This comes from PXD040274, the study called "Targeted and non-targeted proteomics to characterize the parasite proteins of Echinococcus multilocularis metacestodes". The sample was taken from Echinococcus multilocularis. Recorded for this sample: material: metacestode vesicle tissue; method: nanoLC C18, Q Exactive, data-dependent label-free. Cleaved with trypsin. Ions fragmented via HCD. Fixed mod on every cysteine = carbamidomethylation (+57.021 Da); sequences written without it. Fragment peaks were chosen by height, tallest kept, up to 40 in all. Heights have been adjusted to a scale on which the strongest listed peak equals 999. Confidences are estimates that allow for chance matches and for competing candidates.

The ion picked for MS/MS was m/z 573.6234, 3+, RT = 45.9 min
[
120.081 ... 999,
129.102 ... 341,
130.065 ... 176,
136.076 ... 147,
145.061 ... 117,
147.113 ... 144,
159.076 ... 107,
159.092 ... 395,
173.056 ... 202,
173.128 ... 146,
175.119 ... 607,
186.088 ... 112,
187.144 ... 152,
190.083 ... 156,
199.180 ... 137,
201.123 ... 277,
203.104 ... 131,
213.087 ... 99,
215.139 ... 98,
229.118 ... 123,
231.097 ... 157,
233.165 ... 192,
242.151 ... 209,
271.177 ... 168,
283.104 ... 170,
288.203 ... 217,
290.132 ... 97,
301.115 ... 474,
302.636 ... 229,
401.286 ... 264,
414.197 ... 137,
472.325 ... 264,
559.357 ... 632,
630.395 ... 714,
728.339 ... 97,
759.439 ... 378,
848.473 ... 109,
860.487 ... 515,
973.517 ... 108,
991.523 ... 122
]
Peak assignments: a2+ 145.06, int AS 159.08, W immonium 159.09, b2+ 173.06, y1+ 175.12, int GQ 186.09, int TE-CO 203.10, int TE-H2O 213.09, int TE 231.10, int QL 242.15, y2-NH3+ 271.18, b3-H2O+ 283.10, y2+ 288.20, b3+ 301.12, y3+ 401.29, b4+ 414.20, y4+ 472.33, y5+ 559.36, y6+ 630.40, b6+ 728.34, y7+ 759.44, y8+ 860.49, y9-H2O+ 973.52, y9+ 991.52
Candidates, best first:
1. DGQLQWMTEASAILR - 0.99
Molecular formula: C74H119N21O24S
Theoretical neutral mass: 1717.8458 Da
Backbone bonds with an ion: 12 of 14
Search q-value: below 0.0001
Protein: Glutathione S transferase (EmuJ_000685900, A0A068Y7Y4)
Position in protein: 52-66
Protein's organism: Echinococcus multilocularis
Observed mass: 1717.848 Da